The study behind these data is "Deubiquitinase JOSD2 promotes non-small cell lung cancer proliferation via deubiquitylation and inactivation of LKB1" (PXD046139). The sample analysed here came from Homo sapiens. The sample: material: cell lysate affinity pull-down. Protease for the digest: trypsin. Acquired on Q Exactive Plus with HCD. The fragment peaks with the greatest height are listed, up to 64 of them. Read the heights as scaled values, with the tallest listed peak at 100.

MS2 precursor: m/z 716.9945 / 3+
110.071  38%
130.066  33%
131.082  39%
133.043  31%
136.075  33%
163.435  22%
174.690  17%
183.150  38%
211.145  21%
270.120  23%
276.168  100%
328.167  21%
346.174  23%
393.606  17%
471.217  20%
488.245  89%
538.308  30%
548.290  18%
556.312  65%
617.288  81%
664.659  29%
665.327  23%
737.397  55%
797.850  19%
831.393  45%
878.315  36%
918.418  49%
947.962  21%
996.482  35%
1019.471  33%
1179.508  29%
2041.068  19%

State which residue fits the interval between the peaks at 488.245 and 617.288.
The match is glutamate (E): gap 129.043, residue mass 129.043.

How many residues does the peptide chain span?
Residues: 19.

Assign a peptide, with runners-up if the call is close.
PLPTFPTSEC[Carbamidomethyl]TSDVEPDTR, 0.99

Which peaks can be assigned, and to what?
133.04 immonium C(cam) | 183.15 a2 | 211.15 b2 | 276.17 y2 | 471.22 y4-NH3 | 488.25 y4 | 538.31 b5-H2O | 556.31 b5 | 617.29 y5 | 831.39 y7 | 918.42 y8 | 1019.47 y9 | 1179.51 y10

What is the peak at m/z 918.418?
The peak at m/z 918.418 is assigned to y8, which represents the last 8 residues (SDVEPDTR), charge 1+.

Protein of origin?
ATP-dependent RNA helicase DDX54 (DDX54, Q8TDD1), residues 64 to 82.